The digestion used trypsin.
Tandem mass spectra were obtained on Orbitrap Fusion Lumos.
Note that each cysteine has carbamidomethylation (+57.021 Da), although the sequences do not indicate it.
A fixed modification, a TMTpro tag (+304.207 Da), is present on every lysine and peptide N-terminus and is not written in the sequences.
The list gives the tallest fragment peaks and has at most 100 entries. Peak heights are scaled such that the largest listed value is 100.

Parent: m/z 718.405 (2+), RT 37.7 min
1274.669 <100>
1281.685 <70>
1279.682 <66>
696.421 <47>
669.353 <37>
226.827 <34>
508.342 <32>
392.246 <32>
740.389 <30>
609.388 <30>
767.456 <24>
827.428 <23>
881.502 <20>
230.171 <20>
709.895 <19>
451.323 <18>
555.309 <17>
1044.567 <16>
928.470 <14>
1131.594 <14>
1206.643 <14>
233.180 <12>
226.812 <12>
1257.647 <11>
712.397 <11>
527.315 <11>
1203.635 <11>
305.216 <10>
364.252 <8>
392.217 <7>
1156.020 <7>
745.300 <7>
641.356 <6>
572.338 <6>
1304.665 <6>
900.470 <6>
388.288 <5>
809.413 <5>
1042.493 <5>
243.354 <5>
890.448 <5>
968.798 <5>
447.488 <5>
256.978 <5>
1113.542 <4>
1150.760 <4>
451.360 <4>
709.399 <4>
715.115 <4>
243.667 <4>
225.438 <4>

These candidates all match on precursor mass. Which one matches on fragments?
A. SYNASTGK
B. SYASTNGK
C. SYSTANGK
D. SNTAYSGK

The answer is A.

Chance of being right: 99%
Fragment ions: y1+ +K (451.32); y2+ +G (508.34); y3+ +T (609.39); y4+ +S (696.42); y5+ +A (767.46); y6+ +N (881.50); y7+ +Y (1044.57); b1+ +S (392.25); b2+ +Y (555.31); b3+ +N (669.35); b4+ +A (740.39); b5+ +S (827.43); b6+ +T (928.47); b5-H2O+ (809.41); a1+ (364.25); a2+ (527.32); a3+ (641.36); a4+ (712.40); a6+ (900.47); precursor-H2O++ (709.40); precursor-NH3++ (709.90); whole tag (305.22)